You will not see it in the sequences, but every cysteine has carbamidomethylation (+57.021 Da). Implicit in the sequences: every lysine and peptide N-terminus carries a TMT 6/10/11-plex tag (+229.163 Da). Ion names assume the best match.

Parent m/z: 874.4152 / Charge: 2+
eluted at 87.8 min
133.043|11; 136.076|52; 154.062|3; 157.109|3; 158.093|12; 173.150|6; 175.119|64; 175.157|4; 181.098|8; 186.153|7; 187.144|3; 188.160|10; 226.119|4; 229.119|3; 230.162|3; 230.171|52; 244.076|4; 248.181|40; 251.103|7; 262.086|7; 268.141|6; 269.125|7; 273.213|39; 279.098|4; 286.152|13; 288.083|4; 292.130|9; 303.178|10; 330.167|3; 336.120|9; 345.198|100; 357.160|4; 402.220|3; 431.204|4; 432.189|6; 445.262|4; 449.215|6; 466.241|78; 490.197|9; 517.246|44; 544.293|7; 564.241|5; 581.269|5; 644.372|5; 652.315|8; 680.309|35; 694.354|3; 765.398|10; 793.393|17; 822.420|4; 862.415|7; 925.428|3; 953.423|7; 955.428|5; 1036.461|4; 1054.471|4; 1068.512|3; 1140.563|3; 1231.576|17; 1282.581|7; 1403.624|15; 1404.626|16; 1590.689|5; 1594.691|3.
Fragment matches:
* 175.119 = y1 +R
* 303.178 = y2 +Q
* 466.241 = y3 +Y
* 581.269 = y4 +D
* 694.354 = y5 +L
* 955.428 = y7 +CT
* 1068.512 = y8 +L
* 1231.576 = y9 +Y
* 1403.624 = y11 +GD
* 345.198 = b1 +N[+0.9840]
* 402.220 = b2 +G
* 517.246 = b3 +D
* 680.309 = b4 +Y
* 793.393 = b5 +L
* 953.423 = b6 +C
* 1054.471 = b7 +T
* 1282.581 = b9 +LD
* 157.109 = y1-H2O
* 158.093 = y1-NH3
* 286.152 = y2-NH3
* 449.215 = y3-NH3
* 564.241 = y4-NH3
* 1036.461 = b7-H2O
* 652.315 = a4
* 765.398 = a5
* 925.428 = a6
* 229.119 = LD internal
* 244.076 = CT-H2O internal
* 251.103 = DY-CO internal
* 262.086 = CT internal
* 279.098 = DY internal
* 292.130 = YQ internal
* 330.167 = TLD internal
* 336.120 = GDY internal
* 490.197 = CTLD internal
* 133.043 = imm. C(cam)
* 136.076 = imm. Y
* 230.171 = tag ion
* 1404.626 = y11 iso1
Proposed peptides:
* N[+0.9840]GDYLCTLDYQR (prob. 99%)
Modified residues: deamidation on N1 | Molecular formula: C72[13C]4H115N18[15N]O26S | Calculated monoisotopic mass: 1746.8086 Da | Mass error: +4.1 ppm | Backbone bonds with an ion: 11 of 11 | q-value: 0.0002

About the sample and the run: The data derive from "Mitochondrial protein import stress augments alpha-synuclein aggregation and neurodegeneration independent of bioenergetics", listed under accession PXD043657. Sample source (organism): Mus musculus. Sample details: material: spinal cord, Triton X-100 insoluble fraction; extract: 0.5% Triton X-100 insoluble fraction. The proteins were cleaved with trypsin. Source instrument: Orbitrap Fusion Lumos.